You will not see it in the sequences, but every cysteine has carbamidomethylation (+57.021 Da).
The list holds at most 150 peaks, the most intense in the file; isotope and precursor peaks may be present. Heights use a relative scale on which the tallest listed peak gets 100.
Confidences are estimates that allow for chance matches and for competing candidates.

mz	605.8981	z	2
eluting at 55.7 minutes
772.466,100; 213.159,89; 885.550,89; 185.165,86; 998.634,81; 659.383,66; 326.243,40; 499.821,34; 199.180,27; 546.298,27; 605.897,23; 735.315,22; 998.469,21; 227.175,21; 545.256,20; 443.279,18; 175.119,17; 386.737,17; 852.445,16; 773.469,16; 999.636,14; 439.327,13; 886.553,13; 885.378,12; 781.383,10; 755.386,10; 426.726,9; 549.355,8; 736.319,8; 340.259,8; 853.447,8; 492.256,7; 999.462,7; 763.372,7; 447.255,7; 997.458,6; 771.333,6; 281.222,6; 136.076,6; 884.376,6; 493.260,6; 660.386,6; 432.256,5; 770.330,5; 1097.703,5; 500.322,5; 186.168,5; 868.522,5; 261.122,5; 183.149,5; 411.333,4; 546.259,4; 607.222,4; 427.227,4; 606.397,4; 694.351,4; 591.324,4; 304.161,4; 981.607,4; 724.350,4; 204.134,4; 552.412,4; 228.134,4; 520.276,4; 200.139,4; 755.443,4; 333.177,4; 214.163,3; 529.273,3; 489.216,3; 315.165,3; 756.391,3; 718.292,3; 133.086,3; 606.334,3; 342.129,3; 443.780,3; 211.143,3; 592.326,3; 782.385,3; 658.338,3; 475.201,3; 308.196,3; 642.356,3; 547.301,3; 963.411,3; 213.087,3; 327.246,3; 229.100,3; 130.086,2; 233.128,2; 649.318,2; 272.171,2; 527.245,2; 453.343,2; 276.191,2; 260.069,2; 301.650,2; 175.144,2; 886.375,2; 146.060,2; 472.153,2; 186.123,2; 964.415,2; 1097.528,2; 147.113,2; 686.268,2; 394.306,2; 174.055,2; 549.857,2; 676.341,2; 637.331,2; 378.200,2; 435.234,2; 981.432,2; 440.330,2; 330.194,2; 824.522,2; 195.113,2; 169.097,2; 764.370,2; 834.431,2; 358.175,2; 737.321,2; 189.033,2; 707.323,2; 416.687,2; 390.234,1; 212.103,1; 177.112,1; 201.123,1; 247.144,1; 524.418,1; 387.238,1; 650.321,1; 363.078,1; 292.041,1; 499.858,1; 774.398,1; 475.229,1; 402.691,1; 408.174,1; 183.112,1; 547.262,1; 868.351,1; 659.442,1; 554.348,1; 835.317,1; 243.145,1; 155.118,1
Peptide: LVIILLNKER
How sure: 99%
Lower-ranked matches: none found
Molecular formula: C56H103N15O14
Error: +0.6 ppm
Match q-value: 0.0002
Taxon: Mus musculus
Precursor neutral mass: 1209.782 Da
Residues whose order the peaks leave open: none
Assignments: y(1) 175.119 | a(2) 185.165 | a(2)+i 186.168 | int. II-CO 199.180 | int. LN-CO 200.139 | b(2) 213.159 | b(2)+i 214.163 | int. II 227.175 | int. LN 228.134 | int. NK 243.145 | y(2) 304.161 | b(3) 326.243 | b(3)+i 327.246 | y(5)^2 330.194 | int. IIL 340.259 | y(6)^2 386.737 | y(6)^2+i 387.238 | a(4) 411.333 | y(3) 432.256 | b(4) 439.327 | b(4)+i 440.330 | y(7)^2 443.279 | y(7)^2+i 443.780 | int. IILL 453.343 | y(8)^2 499.821 | y(8)^2+i 500.322 | a(5) 524.418 | y(4)-NH3 529.273 | y(4) 546.298 | y(4)+i 547.301 | y(9)^2 549.355 | y(9)^2+i 549.857 | b(5) 552.412 | prec^2 605.897 | prec^2+i 606.397 | y(5)-NH3 642.356 | y(5) 659.383 | y(5)+i 660.386 | y(6)-NH3 755.443 | y(6) 772.466 | y(6)+i 773.469 | y(7)-NH3 868.522 | y(7) 885.550 | y(7)+i 886.553 | y(8)-NH3 981.607 | y(8) 998.634 | y(8)+i 999.636 | y(9) 1097.703

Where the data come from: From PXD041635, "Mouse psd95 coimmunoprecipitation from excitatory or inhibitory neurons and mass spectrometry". The sample was sourced from Mus musculus. Conditions of this sample: genotype: PSD95-GFP knock-in, Cre in vGAT inhibitory neurons; neuron type: inhibitory; extract: GFP nanobody pull-down of PSD95 complexes. The proteins underwent trypsin digestion. MS2 spectra: HCD, acquired on LTQ.